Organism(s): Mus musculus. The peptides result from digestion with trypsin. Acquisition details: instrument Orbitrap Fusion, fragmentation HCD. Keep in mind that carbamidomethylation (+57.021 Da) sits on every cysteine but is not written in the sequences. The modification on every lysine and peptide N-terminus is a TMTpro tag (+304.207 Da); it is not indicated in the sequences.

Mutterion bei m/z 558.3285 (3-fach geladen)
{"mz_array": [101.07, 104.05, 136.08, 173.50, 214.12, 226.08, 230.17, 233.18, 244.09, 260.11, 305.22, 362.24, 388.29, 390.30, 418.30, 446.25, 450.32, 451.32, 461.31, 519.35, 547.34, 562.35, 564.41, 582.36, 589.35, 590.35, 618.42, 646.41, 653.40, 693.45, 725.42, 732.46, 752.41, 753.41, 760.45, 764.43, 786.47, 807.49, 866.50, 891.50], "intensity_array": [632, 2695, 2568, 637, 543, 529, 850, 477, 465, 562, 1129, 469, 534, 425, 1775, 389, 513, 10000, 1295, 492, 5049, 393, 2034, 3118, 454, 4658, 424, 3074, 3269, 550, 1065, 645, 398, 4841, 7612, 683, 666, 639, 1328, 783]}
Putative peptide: GVQ[Deamidated]YLNEIK
Reliability: firm, 99%
Mods: deamidation on Q3; Theoretical neutral mass: 1671.9693 Da; Mass error: -3.3 ppm; Bonds covered: 8 of 8; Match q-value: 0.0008; Protein match: Elongation factor 2 (Eef2, P58252); Position in protein: 668-676; Taxon: Mus musculus
Explained peaks: 451.32 y1 | 564.41 y2 | 693.45 y3 | 807.49 y4 | 362.24 b1 | 461.31 b2 | 590.35 b3 | 753.41 b4 | 866.50 b5 | 562.35 a3 | 725.42 a4 | 226.08 int. NE-18 | 244.09 int. NE | 136.08 Imm-Y | 305.22 cleaved tag